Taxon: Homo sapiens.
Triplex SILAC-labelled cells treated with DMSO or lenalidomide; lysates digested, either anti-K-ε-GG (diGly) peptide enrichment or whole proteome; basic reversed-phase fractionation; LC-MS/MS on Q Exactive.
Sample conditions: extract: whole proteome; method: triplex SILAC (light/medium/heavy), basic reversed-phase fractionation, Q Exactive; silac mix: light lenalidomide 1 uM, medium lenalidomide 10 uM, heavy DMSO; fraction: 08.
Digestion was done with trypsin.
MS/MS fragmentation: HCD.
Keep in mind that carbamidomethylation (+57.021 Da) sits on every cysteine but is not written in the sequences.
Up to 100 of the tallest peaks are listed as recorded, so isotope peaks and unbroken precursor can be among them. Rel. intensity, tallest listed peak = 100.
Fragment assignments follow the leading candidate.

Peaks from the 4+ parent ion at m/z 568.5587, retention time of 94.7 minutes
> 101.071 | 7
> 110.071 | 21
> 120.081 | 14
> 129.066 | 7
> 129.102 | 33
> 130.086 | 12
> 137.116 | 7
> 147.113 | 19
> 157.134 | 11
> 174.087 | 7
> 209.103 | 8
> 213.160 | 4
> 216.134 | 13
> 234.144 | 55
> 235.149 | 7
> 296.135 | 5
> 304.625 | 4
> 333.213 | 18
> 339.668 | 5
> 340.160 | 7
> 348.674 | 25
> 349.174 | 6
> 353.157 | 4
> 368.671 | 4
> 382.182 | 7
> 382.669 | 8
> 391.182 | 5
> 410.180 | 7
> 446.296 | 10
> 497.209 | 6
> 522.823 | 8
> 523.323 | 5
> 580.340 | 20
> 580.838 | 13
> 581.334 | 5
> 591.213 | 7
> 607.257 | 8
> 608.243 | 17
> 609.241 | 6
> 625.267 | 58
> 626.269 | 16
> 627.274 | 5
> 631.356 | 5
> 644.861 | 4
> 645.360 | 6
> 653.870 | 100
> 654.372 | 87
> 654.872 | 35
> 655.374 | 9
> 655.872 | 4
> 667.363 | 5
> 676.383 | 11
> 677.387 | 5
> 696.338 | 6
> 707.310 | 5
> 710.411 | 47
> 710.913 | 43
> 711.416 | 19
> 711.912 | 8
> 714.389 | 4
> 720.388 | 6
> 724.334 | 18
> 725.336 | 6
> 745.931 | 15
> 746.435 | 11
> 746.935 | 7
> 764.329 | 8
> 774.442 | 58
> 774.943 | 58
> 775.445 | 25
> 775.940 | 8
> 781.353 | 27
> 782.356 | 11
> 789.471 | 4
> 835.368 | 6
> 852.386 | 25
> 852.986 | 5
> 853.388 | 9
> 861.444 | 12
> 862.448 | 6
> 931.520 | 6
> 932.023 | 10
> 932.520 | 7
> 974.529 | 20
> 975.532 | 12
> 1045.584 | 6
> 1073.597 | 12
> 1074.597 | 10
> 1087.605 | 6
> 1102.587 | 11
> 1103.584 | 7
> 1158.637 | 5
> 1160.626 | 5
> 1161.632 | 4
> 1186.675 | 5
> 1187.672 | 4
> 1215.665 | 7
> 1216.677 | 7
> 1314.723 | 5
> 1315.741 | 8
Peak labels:
101.071  AG-CO internal
110.071  H immonium
120.081  F immonium
129.066  AG internal
129.102  y1-H2O
130.086  y1-NH3
147.113  y1
174.087  a2
209.103  AH internal
213.160  VL internal
216.134  y2-H2O
234.144  y2
235.149  y2 isotope
296.135  SAH internal
304.625  b7-NH3 2+
333.213  y3
353.157  HSAG internal
382.182  a4
382.669  b9-NH3 2+
391.182  b9 2+
410.180  b4
446.296  y4
497.209  b5
522.823  y9 2+
523.323  y9 2+ isotope
580.340  y10 2+
580.838  y10 2+ isotope
581.334  y10 2+ 2nd isotope
607.257  b7-H2O
608.243  b7-NH3
609.241  b7-NH3 isotope
625.267  b7
626.269  b7 isotope
627.274  b7 2nd isotope
644.861  y11-H2O 2+
645.360  y11-NH3 2+
653.870  y11 2+
654.372  y11 2+ isotope
654.872  y11 2+ 2nd isotope
655.374  y11 2+ 3rd isotope
676.383  y6
677.387  y6 isotope
696.338  a8
707.310  b8-NH3
710.411  y12 2+
710.913  y12 2+ isotope
711.416  y12 2+ 2nd isotope
711.912  y12 2+ 3rd isotope
724.334  b8
725.336  b8 isotope
745.931  y13 2+
746.435  y13 2+ isotope
746.935  y13 2+ 2nd isotope
764.329  b9-NH3
774.442  y14 2+
774.943  y14 2+ isotope
775.445  y14 2+ 2nd isotope
775.940  y14 2+ 3rd isotope
781.353  b9
782.356  b9 isotope
789.471  y7
835.368  b10-NH3
852.386  b10
853.388  b10 isotope
931.520  y18 2+
932.023  y18 2+ isotope
932.520  y18 2+ 2nd isotope
Peptide: NSAHSAGVGAIFDRVLTELVSK (prob. 99%)
Elemental formula: C99H163N29O32 | Monoisotopic mass: 2270.2019 Da | Precursor error: +1.7 ppm | Matched intensity: 82% | Bonds covered: 15 of 21 | Stretches of unproven order: N1-H4, A6-G7, R14-V15, T17-E18